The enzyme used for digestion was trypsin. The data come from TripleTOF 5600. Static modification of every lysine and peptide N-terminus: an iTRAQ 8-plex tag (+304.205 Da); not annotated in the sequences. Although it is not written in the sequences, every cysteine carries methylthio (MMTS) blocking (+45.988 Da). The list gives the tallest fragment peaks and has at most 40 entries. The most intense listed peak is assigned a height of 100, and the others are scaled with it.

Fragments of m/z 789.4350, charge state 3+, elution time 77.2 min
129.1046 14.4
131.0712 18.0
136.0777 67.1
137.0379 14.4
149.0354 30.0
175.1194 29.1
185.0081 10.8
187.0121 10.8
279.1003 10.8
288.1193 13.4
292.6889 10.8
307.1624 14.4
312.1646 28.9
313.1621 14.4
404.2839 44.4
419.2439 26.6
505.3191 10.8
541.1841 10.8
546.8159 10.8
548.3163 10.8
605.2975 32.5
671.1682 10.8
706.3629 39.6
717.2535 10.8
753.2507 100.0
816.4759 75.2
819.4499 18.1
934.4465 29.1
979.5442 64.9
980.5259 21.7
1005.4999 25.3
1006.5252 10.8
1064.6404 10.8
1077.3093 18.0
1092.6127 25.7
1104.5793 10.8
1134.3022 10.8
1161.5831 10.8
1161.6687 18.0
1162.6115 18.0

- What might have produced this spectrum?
  VTPVDYLLGVADLTGELMR
Certainty: high

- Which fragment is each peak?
  816.4759	b5+
136.0777	imm(Y)
979.5442	b6+
404.2839	b1+
706.3629	y6+
605.2975	y5+
175.1194	y1+
419.2439	y3+
1092.6127	b7+
1005.4999	y9+
819.4499	y7+
288.1193	TGE internal
279.1003	DY internal
505.3191	b2+
1104.5793	y10+
1161.5831	y11+

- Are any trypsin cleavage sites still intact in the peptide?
  No, none.

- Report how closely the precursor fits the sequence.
  Using the theoretical m/z of 789.4363, one obtains an error of -1.6 ppm.

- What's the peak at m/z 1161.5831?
  m/z 1161.5831 is y11+: the last 11 residues (GVADLTGELMR), charge 1+.

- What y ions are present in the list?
  y1, y3, y5, y6, y7, y9, y10 and y11.